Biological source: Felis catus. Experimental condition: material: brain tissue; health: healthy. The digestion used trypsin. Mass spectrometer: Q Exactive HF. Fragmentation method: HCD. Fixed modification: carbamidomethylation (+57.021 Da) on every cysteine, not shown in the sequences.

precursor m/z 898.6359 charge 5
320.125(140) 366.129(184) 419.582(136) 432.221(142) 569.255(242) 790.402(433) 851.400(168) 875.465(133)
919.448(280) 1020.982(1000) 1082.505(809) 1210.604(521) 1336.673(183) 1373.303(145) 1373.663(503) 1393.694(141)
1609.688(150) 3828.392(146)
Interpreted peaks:
432.221  y(4)
790.402  y(8)
919.448  y(9)
1082.505  y(10)
1210.604  y(11)
1373.663  y(12)
851.400  y(15)^2
1020.982  y(18)^2
320.125  b(3)
366.129  int(SYD)
569.255  int(PIEND)
Possible identities:
- GFDPSSPVLHELTFQAMSYDLLPIENDVYKYETSGIGEAR (0.60)
Neutral mass: 4488.143 Da